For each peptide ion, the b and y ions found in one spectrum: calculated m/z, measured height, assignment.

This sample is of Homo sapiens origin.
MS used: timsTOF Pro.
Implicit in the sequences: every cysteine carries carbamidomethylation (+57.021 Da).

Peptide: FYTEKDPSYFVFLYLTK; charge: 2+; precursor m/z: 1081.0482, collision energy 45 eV
311.1390[100] <b2>
412.1867[46] <b3>
524.3079[92] <y4>
541.2293[65] <b4>
669.3243[80] <b5>
784.3512[51] <b6>
784.4603[25] <y6>
1030.5972[23] <y8>
1492.7722[11] <y12>
1637.7886[51] <b13>

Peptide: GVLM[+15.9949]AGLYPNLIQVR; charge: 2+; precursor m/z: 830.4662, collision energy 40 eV
270.1812[84] <b3>
402.2459[42] <y3>
417.2166[42] <b4>
488.2537[64] <b5>
515.3300[35] <y4>
545.2752[30] <b6>
628.4141[26] <y5>
658.3593[19] <b7>
742.4570[37] <y6>
821.4226[24] <b8>
839.5098[100] <y7>
918.4753[14] <b9>
1002.5731[54] <y8>
1115.6571[35] <y9>
1172.6786[21] <y10>
1243.7157[33] <y11>
1386.7450[6] <b13>
1390.7511[19] <y12>

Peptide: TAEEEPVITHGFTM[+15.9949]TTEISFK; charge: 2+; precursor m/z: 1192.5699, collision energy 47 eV
381.2133[71] <y3>
494.2973[81] <y4>
560.2198[68] <b5>
724.3876[14] <y6>
756.3410[38] <b7>
970.4728[70] <b9>
972.4706[72] <y8>
1073.5183[100] <y9>
1107.5317[30] <b10>
1277.6083[61] <y11>
1515.7148[13] <y13>

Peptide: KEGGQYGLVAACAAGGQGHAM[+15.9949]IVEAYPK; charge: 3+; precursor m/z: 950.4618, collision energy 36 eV
407.2289[44] <y3>
587.7999[89] <y10++>
607.3086[44] <y5>
617.7979[100] <b12++>
680.3399[64] <y12++>
737.3614[65] <y14++>
819.4611[40] <y7>
932.4836[10] <b9>
942.4445[69] <b20++>
1037.5336[59] <y9>
1222.0782[55] <b25++>
1296.6204[68] <y26++>
1303.6100[59] <b26++>

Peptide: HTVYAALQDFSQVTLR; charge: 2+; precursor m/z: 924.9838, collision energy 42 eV
239.1139[31] <b2>
288.2030[36] <y2>
338.1823[44] <b3>
389.2507[77] <y3>
488.3191[36] <y4>
501.2456[39] <b4>
572.2827[100] <b5>
616.3777[38] <y5>
643.3198[87] <b6>
703.4097[30] <y6>
756.4039[54] <b7>
850.4781[34] <y7>
884.4625[7] <b8>
965.5051[30] <y8>
999.4894[29] <b9>
1093.5636[45] <y9>
1206.6477[48] <y10>
1233.5898[6] <b11>
1277.6848[35] <y11>
1348.7219[6] <y12>
1511.7853[30] <y13>
1610.8536[27] <y14>

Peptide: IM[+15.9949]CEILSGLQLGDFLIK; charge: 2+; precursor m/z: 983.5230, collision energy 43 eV
373.2809[100] <y3>
520.3494[30] <y4>
550.2000[62] <b4>
635.3763[66] <y5>
663.2841[55] <b5>
692.3978[30] <y6>
776.3681[66] <b6>
805.4818[46] <y7>
863.4001[31] <b7>
1033.5056[41] <b9>
1103.6459[14] <y10>
1190.6780[15] <y11>
1274.6483[30] <b11>

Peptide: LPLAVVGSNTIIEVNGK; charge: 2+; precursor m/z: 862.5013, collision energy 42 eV
211.1441[60] <b2>
318.1772[37] <y3>
324.2282[41] <b3>
395.2653[74] <b4>
417.2456[83] <y4>
494.3337[100] <b5>
546.2882[35] <y5>
593.4021[33] <b6>
650.4236[37] <b7>
659.3723[48] <y6>
772.4564[40] <y7>
873.5040[34] <y8>
952.5462[34] <b10>
987.5469[31] <y9>
1065.6302[64] <b11>
1074.5790[18] <y10>
1131.6005[84] <y11>
1178.7144[28] <b12>
1230.6688[31] <y12>
1329.7373[52] <y13>
1400.7744[27] <y14>

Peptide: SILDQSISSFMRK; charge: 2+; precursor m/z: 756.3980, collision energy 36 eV
201.1234[86] <b2>
434.2544[20] <y3>
557.2930[54] <b5>
581.3228[40] <y4>
755.3868[42] <y6>
757.4091[49] <b7>
955.5030[100] <y8>
1209.5820[6] <b11>